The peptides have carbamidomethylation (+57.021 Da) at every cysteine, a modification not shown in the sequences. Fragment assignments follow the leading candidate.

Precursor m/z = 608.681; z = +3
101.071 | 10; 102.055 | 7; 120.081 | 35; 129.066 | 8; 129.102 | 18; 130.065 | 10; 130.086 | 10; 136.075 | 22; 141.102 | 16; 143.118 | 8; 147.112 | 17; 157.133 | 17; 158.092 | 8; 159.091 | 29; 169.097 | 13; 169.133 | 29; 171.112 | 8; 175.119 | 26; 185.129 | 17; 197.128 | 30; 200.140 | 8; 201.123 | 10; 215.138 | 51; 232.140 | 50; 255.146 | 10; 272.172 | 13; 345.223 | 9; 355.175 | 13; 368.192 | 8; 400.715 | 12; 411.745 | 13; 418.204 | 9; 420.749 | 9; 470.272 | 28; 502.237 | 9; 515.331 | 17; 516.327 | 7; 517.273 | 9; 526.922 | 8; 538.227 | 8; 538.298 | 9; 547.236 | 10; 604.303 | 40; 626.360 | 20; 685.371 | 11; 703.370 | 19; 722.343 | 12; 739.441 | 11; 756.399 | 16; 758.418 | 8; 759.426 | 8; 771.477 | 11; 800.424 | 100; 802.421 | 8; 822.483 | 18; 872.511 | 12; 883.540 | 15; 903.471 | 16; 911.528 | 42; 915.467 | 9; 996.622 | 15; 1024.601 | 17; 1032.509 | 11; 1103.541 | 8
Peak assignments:
m/z 175.119: y1 +R
m/z 232.140: y2 +G
m/z 418.204: y4 +AD
m/z 517.273: y5 +V
m/z 604.303: y6 +S
m/z 703.370: y7 +V
m/z 800.424: y8 +P
m/z 400.715: y8^2+
m/z 470.272: b4
m/z 626.360: b6 +GV
m/z 739.441: b7 +L
m/z 420.749: b8^2+ +T
m/z 911.528: b9 +A
m/z 158.092: y1-17
m/z 120.081: b2-17^2+
m/z 255.146: b5-18^2+
m/z 822.483: b8-18
m/z 411.745: b8-18^2+
m/z 143.118: int VA-28
m/z 157.133: int AL-28
m/z 169.133: int PV-28
m/z 171.112: int VA
m/z 185.129: int AL
m/z 197.128: int PV
m/z 215.138: int LT
First choice: VRVN[Deamidated]GVLTALPVSVADGR (90%)
Modifications: deamidation on N4
Theoretical neutral mass: 1823.0265 Da
Explained intensity: 57%
Cleavages seen: 12 of 17
Protein's organism: Homo sapiens
Measured neutral mass: 1823.021 Da
Order not fixed by the main ion series: V1-N4, G5-V6, A15-D16

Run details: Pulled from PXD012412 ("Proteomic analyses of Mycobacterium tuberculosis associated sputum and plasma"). Species listed for the study: Mycobacterium tuberculosis and Homo sapiens. Proteomic survey of sputum and blood plasma from people with active tuberculosis, latent tuberculosis and healthy individuals, aiming to find biomarkers that distinguish infection outcomes. Sample conditions: extract: FASP tryptic digest. The enzyme used for digestion was trypsin. Instrument: Q Exactive (fragmentation by HCD).